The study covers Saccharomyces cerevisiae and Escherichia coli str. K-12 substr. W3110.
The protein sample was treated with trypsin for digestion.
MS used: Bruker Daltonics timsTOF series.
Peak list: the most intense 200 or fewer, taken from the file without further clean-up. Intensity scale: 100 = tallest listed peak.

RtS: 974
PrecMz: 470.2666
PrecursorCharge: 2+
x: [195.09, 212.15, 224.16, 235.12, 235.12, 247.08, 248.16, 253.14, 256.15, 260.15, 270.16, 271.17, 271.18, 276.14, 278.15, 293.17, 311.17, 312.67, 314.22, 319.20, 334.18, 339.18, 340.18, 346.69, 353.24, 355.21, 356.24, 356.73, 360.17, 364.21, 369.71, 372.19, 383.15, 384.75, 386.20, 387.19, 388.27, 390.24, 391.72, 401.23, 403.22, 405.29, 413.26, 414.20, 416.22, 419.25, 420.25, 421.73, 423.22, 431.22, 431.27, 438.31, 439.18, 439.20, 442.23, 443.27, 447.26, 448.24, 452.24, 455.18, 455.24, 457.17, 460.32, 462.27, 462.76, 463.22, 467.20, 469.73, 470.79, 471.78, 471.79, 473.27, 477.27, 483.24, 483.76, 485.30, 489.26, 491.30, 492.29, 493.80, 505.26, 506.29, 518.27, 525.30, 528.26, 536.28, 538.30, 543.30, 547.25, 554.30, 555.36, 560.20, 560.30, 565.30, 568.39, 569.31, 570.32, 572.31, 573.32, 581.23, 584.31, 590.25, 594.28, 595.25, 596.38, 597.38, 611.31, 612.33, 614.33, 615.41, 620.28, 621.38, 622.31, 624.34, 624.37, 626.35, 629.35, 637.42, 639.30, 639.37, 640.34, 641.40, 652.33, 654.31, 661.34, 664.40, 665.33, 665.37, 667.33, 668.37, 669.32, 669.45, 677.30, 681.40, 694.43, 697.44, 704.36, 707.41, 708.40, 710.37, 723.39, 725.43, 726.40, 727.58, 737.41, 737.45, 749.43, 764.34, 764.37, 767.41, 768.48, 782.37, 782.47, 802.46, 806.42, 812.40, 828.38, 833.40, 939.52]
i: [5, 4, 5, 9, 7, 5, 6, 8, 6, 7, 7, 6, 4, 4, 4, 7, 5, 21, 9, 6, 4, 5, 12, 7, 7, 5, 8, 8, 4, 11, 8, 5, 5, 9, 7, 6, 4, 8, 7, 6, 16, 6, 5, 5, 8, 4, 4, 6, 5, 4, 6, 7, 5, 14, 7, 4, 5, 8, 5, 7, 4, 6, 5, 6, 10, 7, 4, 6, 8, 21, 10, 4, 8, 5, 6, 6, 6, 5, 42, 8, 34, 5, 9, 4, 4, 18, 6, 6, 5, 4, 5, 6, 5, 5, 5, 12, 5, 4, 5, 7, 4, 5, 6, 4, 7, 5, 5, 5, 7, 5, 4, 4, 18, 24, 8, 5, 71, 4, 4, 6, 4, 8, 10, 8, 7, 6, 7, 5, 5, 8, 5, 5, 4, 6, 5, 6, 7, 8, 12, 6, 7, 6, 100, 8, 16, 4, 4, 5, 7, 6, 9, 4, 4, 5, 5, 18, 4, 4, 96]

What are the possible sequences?
GRPHGFLR
Chance of being right: 0.98

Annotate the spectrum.
253.14 b5++
271.17 y2-NH3
293.17 b3-H2O
439.20 int. PHGF
448.24 b4
455.24 int. HGFL
477.27 a5
492.29 y4
505.26 b5
612.33 y5-NH3
624.34 a6
629.35 y5
652.33 b6
726.40 y6
939.52 precursor

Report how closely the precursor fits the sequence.
Referenced to the computed m/z of 470.2672, the error is -1.3 ppm.